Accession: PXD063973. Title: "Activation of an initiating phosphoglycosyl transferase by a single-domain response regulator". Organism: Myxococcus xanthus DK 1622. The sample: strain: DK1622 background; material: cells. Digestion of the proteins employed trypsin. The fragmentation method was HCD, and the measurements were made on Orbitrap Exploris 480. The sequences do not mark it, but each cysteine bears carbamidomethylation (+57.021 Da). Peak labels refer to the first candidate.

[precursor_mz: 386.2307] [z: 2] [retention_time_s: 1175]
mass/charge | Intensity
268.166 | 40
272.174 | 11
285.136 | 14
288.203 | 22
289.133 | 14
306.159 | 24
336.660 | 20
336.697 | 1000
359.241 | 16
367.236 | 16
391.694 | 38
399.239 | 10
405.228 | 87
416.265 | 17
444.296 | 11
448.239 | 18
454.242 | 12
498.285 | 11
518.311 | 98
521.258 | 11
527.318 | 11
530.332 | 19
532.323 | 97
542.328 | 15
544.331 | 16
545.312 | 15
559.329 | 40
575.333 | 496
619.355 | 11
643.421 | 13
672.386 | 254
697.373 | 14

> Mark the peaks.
{"268.17": "internal-PGL", "289.13": "y2-17", "306.16": "y2", "336.70": "y6^2", "367.24": "b4", "405.23": "y3", "518.31": "y4", "575.33": "y5", "672.39": "y6"}

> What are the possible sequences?
VPGLVMR
Conf.: very high
Other contenders: none in contention

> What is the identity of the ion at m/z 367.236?
The peak at m/z 367.236 is b4: the first 4 residues (VPGL), charge 1+.

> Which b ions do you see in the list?
b4.